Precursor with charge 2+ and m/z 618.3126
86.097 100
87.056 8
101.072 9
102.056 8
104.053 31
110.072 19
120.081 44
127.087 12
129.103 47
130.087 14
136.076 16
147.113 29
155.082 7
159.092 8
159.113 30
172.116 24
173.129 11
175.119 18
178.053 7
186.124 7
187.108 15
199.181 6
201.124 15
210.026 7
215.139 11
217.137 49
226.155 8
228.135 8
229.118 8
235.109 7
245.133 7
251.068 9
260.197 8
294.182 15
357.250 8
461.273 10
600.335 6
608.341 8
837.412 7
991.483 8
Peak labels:
  86.097 Imm-L/I
  87.056 Imm-N
  104.053 Imm-M
  120.081 Imm-F
  127.087 internal GP-CO
  129.103 y(1)-H2O
  130.087 y(1)-NH3
  147.113 y(1)
  155.082 internal GP
  217.137 a(2)
  228.135 internal NI
  235.109 internal FS
  245.133 b(2)
  260.197 y(2)
  461.273 y(4)
  608.341 y(5)
  837.412 y(7)
  991.483 y(9)
Ranked matches:
* MLGPNDFSNIK [99%]
Modified residues: none
Chemical formula: C54H86N14O17S
Monoisotopic mass: 1234.6016 Da
Error: +7.3 ppm
Matched intensity: 60%
Cleavages seen: 6 of 10
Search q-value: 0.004
Measured neutral mass: 1234.611 Da
Termini: one end was not made by the enzyme
Residues the ladder does not order: M1-L2, G3-P4, N5-D6, S8-N9

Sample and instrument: The protein sample was treated with trypsin for digestion. Instrument = Q Exactive; fragmentation = HCD.